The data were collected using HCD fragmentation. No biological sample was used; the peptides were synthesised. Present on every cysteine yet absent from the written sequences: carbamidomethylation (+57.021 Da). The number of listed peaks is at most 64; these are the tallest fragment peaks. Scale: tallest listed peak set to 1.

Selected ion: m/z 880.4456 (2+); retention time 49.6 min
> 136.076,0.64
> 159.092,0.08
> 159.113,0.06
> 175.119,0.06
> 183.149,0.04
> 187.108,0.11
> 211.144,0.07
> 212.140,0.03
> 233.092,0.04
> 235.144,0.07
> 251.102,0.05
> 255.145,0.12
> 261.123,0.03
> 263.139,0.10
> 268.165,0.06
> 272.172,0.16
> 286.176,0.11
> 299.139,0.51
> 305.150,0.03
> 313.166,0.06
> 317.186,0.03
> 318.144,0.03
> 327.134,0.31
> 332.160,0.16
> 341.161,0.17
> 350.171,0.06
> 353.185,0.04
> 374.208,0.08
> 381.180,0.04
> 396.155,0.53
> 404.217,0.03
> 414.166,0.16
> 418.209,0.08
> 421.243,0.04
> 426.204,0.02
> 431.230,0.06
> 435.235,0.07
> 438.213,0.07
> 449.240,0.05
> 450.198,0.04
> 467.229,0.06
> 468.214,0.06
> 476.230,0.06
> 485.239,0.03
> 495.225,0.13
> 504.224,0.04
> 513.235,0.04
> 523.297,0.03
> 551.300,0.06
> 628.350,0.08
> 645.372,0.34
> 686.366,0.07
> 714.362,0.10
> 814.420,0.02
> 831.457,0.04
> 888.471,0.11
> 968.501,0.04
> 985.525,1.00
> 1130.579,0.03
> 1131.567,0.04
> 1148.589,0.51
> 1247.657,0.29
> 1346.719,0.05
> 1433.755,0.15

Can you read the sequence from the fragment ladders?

The precursor at m/z 880.4456, charge 2+, has a neutral mass of 1758.877 Da.

y ladder, starting at 19.018 for water plus a proton, read from the C-terminus:
y1 175.119: +156.101 = R
y2 272.172: +97.053 = P
y3 435.235: +163.063 = Y
y5 645.372: +210.137 = a gap, perhaps L/I + P
y6 831.457: +186.085 = W
y7 888.471: +57.014 = G
y8 985.525: +97.054 = P
y9 1148.589: +163.064 = Y
y10 1247.657: +99.068 = V
y11 1346.719: +99.062 = V
y12 1433.755: +87.036 = S
Step from the final y ion to the whole peptide (MH+): 326.13 = possibly Y + Y

b ions read from the N-terminal end; the starting point is a proton (1.007):
b2 327.134: +326.127 = possibly Y + Y
b3 414.166: +87.032 = S
b4 513.235: +99.069 = V

Together the steps give [326.127 Da]SVVYPGW[210.137 Da]YPR, with each open stretch written as its mass.

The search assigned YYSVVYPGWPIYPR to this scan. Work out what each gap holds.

YY accounts for the 326.127 gap (calc. 326.127).
PI accounts for the 210.137 gap (calc. 210.137).
The whole peptide comes to 1758.877 Da, against 1758.877 measured.

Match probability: 0.99
Peak labels:
ion	m/z
Imm-Y	136.076
Imm-W	159.092
internal SV-CO	159.113
y1	175.119
internal PI-CO	183.149
internal SV	187.108
internal PI	211.144
internal YS-H2O	233.092
internal VY-CO	235.144
internal YS	251.102
y2-NH3	255.145
internal YP	261.123
internal VY	263.139
internal SVV-H2O	268.165
y2	272.172
internal SVV	286.176
a2	299.139
internal YPG	318.144
b2	327.134
internal YSV-H2O	332.160
internal PGW	341.161
internal YSV	350.171
internal PIY	374.208
b3-H2O	396.155
b3	414.166
y3-NH3	418.209
y3	435.235
internal PGWP	438.213
internal YSVV	449.240
a4	485.239
b4-H2O	495.225
internal YPGW	504.224
b4	513.235
internal PGWPI	551.300
y5-NH3	628.350
y5	645.372
internal PGWPIY	714.362
y6-NH3	814.420
y6	831.457
y7	888.471
y8-NH3	968.501
y8	985.525
y9-NH3	1131.567
y9	1148.589
y10	1247.657
y11	1346.719
y12	1433.755